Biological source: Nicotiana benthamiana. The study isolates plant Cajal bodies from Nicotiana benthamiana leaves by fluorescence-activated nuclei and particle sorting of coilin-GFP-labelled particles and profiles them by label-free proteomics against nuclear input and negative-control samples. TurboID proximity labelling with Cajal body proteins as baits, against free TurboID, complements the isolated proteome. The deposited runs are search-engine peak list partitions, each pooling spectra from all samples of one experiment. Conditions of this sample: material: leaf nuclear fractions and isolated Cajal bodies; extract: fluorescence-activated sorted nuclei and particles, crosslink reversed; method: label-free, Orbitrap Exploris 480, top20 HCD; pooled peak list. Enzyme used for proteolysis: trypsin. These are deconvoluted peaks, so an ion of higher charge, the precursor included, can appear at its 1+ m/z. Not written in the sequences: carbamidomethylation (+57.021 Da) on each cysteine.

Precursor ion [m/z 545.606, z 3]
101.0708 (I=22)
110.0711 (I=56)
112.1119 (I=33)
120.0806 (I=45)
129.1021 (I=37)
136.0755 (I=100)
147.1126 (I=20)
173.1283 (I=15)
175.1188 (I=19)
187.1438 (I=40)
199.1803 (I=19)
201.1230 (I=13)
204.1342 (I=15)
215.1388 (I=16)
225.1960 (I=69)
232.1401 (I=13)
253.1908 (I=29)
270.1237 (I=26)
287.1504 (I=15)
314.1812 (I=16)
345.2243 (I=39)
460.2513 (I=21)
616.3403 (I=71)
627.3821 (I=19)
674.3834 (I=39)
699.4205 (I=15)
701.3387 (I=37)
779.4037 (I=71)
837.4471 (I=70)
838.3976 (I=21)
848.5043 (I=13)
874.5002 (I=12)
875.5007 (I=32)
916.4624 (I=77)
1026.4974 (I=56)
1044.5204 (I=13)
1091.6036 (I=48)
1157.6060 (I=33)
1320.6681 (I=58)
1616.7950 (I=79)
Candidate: QWYLQHYGVDIGR (99%)
Mods: none; Elemental formula: C76H107N21O20; Calculated mass: 1633.8001 Da; Cleavages seen: 10 of 12; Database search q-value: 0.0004; Observed mass: 1633.796 Da; Order taken from the database: Q1-W2, G8-V9
Peak identities:
y1: 175.1188
y2: 232.1401
y3: 345.2243
y4: 460.2513
y6: 616.3403
y7: 779.4037
y8: 916.4624
y9: 1044.5204
y10: 1157.6060
y11: 1320.6681
b5-H2O: 701.3387
b6-H2O: 838.3976
a1: 101.0708
a2: 287.1504
imm(H): 110.0711
imm(Y): 136.0755